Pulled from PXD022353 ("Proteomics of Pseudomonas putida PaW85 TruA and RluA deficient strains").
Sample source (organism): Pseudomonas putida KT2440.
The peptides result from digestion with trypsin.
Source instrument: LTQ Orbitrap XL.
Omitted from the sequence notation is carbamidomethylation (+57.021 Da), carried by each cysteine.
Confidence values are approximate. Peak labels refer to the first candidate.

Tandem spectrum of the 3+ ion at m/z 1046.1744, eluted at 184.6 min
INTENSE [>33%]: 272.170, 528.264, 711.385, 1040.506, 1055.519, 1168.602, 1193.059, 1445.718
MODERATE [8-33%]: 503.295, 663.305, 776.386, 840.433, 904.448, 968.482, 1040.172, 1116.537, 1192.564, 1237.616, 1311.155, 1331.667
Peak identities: 503.295: y5, 528.264: y10^2, 663.305: b7, 711.385: y7, 776.386: b8, 840.433: y8, 904.448: b9, 968.482: y9, 1040.172: parent-NH3^3, 1040.506: parent-NH3^3 isotope, 1055.519: y10, 1116.537: y20^2, 1168.602: y11, 1331.667: y12, 1445.718: y13
Assignment: GSDAGKFLQGQLTCNINYLSQEHASLGAR at M+1, probable, 90%
Mods: only the fixed ones; Share of listed intensity explained: 75%; Neutral mass: 3135.501 Da (M+1 peak); Order taken from the database: G1-F7, G10-I16, H23-A24, S25-R29